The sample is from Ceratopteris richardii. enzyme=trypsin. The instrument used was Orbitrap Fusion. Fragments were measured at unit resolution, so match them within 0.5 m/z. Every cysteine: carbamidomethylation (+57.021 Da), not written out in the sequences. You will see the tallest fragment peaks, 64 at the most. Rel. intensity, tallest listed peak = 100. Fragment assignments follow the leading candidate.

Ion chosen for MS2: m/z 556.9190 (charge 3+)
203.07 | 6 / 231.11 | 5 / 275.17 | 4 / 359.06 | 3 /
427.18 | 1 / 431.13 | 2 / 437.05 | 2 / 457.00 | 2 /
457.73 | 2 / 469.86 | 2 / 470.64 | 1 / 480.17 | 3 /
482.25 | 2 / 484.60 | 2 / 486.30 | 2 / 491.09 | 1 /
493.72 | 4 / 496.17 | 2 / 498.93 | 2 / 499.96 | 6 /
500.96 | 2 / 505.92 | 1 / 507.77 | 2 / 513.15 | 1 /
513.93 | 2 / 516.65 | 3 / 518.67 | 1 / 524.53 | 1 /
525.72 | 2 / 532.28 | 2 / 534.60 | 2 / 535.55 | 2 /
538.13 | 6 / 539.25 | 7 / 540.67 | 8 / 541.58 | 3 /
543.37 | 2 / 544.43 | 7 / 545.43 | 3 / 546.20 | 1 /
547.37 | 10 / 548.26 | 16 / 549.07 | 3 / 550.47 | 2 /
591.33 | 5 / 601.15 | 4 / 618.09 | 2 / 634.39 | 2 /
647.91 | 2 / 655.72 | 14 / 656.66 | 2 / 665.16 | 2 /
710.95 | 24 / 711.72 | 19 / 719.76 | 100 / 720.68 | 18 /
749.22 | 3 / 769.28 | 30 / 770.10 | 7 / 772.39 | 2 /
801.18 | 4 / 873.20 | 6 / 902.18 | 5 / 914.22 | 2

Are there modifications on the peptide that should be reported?
No, none.

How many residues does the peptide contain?
Length: 14 residues.

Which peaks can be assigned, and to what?
a2: 203.07
b2: 231.11
y2: 275.17
b3: 359.06
y10^2: 591.33
y11^2: 655.72
y12-H2O^2: 710.95
y12^2: 719.76
y13^2: 769.28

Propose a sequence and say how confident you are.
{"MVQEAEEFADEDKK": 0.99}